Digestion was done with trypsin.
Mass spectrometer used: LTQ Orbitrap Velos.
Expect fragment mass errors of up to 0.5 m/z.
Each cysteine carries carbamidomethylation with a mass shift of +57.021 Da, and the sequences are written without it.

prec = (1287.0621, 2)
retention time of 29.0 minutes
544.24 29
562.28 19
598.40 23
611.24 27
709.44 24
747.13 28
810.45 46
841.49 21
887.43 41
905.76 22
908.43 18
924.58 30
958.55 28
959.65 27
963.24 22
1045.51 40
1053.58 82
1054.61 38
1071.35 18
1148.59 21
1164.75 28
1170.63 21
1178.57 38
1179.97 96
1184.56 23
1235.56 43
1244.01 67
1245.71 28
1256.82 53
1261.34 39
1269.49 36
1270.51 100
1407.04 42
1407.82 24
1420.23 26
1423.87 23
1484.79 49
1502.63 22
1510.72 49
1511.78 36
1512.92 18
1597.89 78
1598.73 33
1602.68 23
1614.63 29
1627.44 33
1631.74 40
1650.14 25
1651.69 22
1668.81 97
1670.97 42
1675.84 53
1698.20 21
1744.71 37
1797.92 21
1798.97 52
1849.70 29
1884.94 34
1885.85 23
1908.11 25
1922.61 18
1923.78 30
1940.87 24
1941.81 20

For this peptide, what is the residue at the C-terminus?
Lysine, i.e. K.

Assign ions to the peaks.
y5 at 562.28; y8 at 924.58; y9 at 1053.58; y12 at 1423.87; y13 at 1510.72; y14 at 1597.89; y15 at 1668.81; y16 at 1797.92; y17 at 1884.94; b17 at 1940.87; y10-H2O at 1148.59; y13-H2O^2 at 747.13; y21-H2O^2 at 1170.63; b5-NH3 at 544.24; b8-H2O at 887.43; b9-H2O at 958.55; b10-H2O at 1045.51; b14-H2O at 1502.63; b15-H2O at 1631.74; y9+i at 1054.61; y13+i at 1511.78; y14+i at 1598.73; y17+i at 1885.85; b17+i at 1941.81

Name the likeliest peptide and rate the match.
SQSEEQSEASSEQLEQYAQSAEK
Confidence: 0.99

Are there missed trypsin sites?
Zero.

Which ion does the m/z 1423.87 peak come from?
At m/z 1423.87: y12, corresponding to the last 12 residues (EQLEQYAQSAEK), charge 1+.

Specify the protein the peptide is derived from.
Family with sequence similarity 169, member A (Fam169a, A0A8I6G2A6), residues 605 to 627.

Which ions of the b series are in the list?
b17.